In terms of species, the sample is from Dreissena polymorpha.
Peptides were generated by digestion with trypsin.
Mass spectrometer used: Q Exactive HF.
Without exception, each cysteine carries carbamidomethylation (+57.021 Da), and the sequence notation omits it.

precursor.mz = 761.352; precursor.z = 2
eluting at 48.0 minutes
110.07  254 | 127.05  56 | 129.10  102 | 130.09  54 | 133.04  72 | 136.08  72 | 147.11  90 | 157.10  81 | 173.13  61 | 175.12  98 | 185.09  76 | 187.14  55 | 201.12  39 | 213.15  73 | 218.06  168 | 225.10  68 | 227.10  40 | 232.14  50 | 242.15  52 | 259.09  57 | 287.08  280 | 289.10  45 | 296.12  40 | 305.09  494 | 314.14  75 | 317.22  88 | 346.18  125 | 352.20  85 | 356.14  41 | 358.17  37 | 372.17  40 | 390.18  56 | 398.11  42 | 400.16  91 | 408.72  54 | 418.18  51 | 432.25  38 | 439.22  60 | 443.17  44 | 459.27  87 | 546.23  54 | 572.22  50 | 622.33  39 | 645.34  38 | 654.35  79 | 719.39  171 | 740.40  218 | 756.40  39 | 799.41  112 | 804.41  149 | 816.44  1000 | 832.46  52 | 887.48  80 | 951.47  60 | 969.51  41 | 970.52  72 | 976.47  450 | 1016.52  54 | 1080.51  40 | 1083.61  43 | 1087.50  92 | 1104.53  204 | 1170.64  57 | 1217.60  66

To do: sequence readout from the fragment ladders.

Given a precursor m/z of 761.352 and a charge of 2+, the neutral mass equals 1520.689 Da.

We read the y series from the C-terminus, starting from water plus a proton (19.018):
y1 175.12: +156.10 = R
y2 232.14: +57.02 = G
y3 346.18: +114.04 = N
y4 459.27: +113.09 = L/I
y5 622.33: +163.06 = Y
y6 719.39: +97.06 = P
y7 816.44: +97.05 = P
y8 976.47: +160.03 = C(+57.02)
y9 1104.53: +128.06 = Q
y10 1217.60: +113.07 = L/I
Remainder from the last y ion to MH+: 304.10 = a gap, left open

Beginning at a proton (1.007), read the b ions from the N-terminus:
b2 218.06: +217.05 = tentatively C(+57.02) + G, order unknown
b3 305.09: +87.03 = S
b4 418.18: +113.09 = L/I
b5 546.23: +128.05 = Q

Sequence with mass gaps: <217.05>SLQCPPYLNGR. Any L could be I.

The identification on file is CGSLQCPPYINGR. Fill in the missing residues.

The gap of 217.05 is C(+57.02)G, calculated 217.052.
Whole peptide: calculated 1520.686 Da, measured 1520.689.

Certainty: confident, 99%
What each peak is:
133.04 a_1+
136.08 immonium Y
173.13 int. SL-CO
175.12 y_1+
201.12 int. SL
218.06 b_2+
232.14 y_2+
242.15 int. LQ
287.08 b_3-H2O+
289.10 int. QC
305.09 b_3+
346.18 y_3+
358.17 int. PPY
390.18 a_4+
400.16 b_4-H2O+
408.72 y_7++
418.18 b_4+
459.27 y_4+
546.23 b_5+
622.33 y_5+
719.39 y_6+
799.41 y_7-NH3+
816.44 y_7+
976.47 y_8+
1087.50 y_9-NH3+
1104.53 y_9+
1217.60 y_10+
Likely interfering peptide: TLHSIHGMIVDGLK (2+), giving y_1+ 147.11, y_3+ 317.22, b_3+ 352.20, y_4+ 432.25, y_8+ 832.46